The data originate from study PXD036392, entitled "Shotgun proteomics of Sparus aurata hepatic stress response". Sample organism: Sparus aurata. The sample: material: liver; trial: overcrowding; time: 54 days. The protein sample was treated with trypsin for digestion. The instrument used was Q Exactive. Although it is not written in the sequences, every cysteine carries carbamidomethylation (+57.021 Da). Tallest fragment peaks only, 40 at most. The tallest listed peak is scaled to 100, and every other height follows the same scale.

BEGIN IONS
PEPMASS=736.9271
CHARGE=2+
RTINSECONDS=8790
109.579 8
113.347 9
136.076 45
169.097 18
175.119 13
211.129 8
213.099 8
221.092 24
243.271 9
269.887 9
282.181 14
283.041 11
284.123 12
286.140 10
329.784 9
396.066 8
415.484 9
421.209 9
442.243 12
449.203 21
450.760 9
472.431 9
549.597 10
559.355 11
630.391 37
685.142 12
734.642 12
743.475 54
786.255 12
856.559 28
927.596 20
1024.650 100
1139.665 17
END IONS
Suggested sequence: YGIDPAIIAAIISR
Confidence: 99%
Chemical formula: C68H113N17O19; Calculated mass: 1471.8399 Da; Precursor mass error: -0.1 ppm; Share of listed intensity explained: 70%; Backbone bonds with an ion: 8 of 13; Precursor neutral mass: 1471.840 Da; Order not fixed by the main ion series: Y1-G2, I3-D4, A10-S13
Fragment annotation: 175.119: y(1) | 559.355: y(5) | 630.391: y(6) | 743.475: y(7) | 856.559: y(8) | 927.596: y(9) | 1024.650: y(10) | 221.092: b(2) | 449.203: b(4) | 421.209: a(4) | 169.097: int(PA) | 282.181: int(PAI) | 284.123: int(DPA) | 286.140: int(GID) | 136.076: imm(Y)